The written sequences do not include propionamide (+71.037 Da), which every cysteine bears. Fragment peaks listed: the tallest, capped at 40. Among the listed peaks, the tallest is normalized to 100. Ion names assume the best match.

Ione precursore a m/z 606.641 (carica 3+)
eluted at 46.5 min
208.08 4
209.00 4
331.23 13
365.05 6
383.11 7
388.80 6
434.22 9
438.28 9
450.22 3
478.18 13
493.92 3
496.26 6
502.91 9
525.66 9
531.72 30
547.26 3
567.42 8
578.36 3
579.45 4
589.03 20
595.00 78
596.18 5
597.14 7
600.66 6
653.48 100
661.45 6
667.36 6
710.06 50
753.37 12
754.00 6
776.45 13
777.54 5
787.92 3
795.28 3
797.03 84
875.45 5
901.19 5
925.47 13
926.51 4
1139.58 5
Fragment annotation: 434.22 y3, 547.26 y4, 661.45 y5, 331.23 y5++, 776.45 y6, 388.80 y6++, 875.45 y7, 438.28 y7++, 567.42 y9++, 653.48 y11++, 710.06 y12++, 753.37 y13++, 797.03 y14++, 531.72 y14+++, 579.45 b11++, 493.92 y8-H2O++, 787.92 y14-H2O++, 208.08 b2-H2O, 383.11 b4-NH3, 496.26 b5-NH3, 667.36 b7-H2O, 925.47 b9-H2O, 1139.58 b11-H2O, 502.91 y8++ or y13+++, 777.54 y6 13C, 926.51 b9-H2O 13C
Proposed peptide: QPSSLTAEEVDNIMKR
Est. probability: 99%
Chemical formula: C75H128N22O28S
Calculated monoisotopic mass: 1816.8989 Da
Intensity explained: 71%
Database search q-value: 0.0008
Stretches of unproven order: Q1-P2, T6-A7, M14-R16

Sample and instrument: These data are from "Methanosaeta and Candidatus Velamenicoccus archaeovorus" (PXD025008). The sample: run type: fraction series; organism: Methanosaeta and Candidatus Velamenicoccus archaeovorus (enrichment culture); material: cells; medium: methanogenic medium with limonene as carbon source; extract: 10 000 S pellet (10kS cells); fraction: gel slice 10. Digested with trypsin. Fragmentation by CID; spectra measured on LTQ Orbitrap Velos. Fragment tolerance: 0.5 m/z.